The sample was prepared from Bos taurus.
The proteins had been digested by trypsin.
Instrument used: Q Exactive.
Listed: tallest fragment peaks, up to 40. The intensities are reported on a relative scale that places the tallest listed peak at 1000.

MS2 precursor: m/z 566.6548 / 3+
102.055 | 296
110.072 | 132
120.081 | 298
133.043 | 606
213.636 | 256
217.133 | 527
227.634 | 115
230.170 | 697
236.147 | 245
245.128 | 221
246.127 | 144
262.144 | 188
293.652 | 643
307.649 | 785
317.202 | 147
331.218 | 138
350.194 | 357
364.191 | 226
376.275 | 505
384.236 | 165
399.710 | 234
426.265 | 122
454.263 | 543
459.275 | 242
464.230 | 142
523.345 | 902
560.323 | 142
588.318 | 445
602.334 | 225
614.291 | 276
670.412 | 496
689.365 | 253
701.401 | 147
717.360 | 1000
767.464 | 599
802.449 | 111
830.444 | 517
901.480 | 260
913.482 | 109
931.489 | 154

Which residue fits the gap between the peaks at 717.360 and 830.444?
A gap of 113.084 fits leucine or isoleucine (L/I), residue mass 113.084.

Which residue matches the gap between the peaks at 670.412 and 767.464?
A difference of 97.052 is observed; it matches proline (P), residue mass 97.053.

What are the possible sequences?
[TMT6plex]-TQEELTPFFK[TMT6plex] - 99%

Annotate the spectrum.
y1 +K[TMT6plex] 376.28, y2 +F 523.35, y3 +F 670.41, y4 +P 767.46, y4(2+) 384.24, b1 +[TMT6plex]-T 331.22, b2 +Q 459.28, b3 +E 588.32, b4 +E 717.36, b5 +L 830.44, b6 +T 931.49, b6-18 913.48, a3 560.32, a4 689.37, a5 802.45, int PF-28 217.13, int PF 245.13, imm(E) 102.06, imm(F) 120.08, intact tag 230.17

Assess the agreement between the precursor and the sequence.
theoretical_mz=566.6553; error=-0.9 ppm.

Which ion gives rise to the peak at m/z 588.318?
The ion b3 gives the peak at m/z 588.318; it corresponds to the first 3 residues (TQE), charge 1+.